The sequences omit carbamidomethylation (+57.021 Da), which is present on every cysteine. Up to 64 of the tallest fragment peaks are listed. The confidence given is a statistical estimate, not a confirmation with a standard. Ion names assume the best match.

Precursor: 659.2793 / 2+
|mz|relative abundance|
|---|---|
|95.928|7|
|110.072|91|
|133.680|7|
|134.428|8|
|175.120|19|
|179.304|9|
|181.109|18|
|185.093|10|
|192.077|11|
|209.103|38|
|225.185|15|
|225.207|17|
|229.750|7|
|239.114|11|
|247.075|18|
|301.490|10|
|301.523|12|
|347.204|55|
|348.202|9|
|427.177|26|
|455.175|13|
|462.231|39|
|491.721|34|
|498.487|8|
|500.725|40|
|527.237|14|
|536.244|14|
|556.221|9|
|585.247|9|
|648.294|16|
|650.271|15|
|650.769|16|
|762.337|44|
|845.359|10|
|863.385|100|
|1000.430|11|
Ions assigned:
863.39	y8
110.07	imm(H)
347.20	y3
762.34	y7
500.73	y9 2+
462.23	y4
209.10	internal AH
491.72	y9-H2O 2+
427.18	a4
175.12	y1
181.11	internal AH-CO
247.08	b2
648.29	y6
650.77	prec-NH3 2+
650.27	prec-H2O 2+
536.24	y10 2+
527.24	y10-H2O 2+
455.18	b4
239.11	internal HT
585.25	y11-NH3 2+
556.22	b5
Best candidate: MDAHTNADDATR (confident)
Mods: none
Chemical formula: C50H80N18O22S
Monoisotopic mass: 1316.5415 Da
Precursor mass error: +1.9 ppm
Intensity explained: 81%
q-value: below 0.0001
Protein: Pyruvate dehydrogenase (Acetyl-transferring) E1 component subunit alpha (pdhA, A0ABY6IHU1)
Organism: Streptomyces peucetius
Observed mass: 1316.544 Da

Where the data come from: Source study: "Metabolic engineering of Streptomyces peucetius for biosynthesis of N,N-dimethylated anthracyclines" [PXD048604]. The analysed material came from Streptomyces peucetius subsp. caesius. Digested with trypsin. Data were collected with HCD fragmentation on Q Exactive HF.